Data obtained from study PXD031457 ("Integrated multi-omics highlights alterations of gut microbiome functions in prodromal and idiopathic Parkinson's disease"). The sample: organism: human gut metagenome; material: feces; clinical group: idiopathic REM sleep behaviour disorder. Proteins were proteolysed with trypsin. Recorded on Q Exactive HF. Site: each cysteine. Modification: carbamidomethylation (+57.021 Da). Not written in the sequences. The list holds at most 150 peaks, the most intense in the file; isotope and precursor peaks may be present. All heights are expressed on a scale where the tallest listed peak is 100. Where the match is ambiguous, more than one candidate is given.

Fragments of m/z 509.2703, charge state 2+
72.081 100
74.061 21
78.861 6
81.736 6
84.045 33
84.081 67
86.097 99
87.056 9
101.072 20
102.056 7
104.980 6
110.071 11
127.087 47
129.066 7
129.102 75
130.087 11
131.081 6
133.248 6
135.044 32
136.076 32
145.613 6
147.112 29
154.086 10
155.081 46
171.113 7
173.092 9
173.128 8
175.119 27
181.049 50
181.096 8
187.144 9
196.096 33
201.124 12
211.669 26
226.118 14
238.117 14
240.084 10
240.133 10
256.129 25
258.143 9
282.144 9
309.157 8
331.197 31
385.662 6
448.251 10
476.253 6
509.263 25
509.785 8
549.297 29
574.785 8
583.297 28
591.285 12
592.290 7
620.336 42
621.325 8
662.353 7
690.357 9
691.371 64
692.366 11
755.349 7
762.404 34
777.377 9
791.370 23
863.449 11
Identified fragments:
175.12: y1+
448.25: y4+
549.30: y5+
620.34: y6+
691.37: y7+
762.40: y8+
863.45: y9+
155.08: b2+
256.13: b3+
238.12: b3-H2O+
309.16: b4-H2O+
127.09: a2+
72.08: immonium V
74.06: immonium T
Ranked matches:
  GPTAAATSVSR	99%
Molecular formula: C41H72N14O16
Theoretical neutral mass: 1016.5251 Da
Precursor mass error: +1.0 ppm
Cleavages seen: 7 of 10
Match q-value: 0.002
Measured neutral mass: 1016.526 Da
Residues the ladder does not order: G1-P2, S8-S10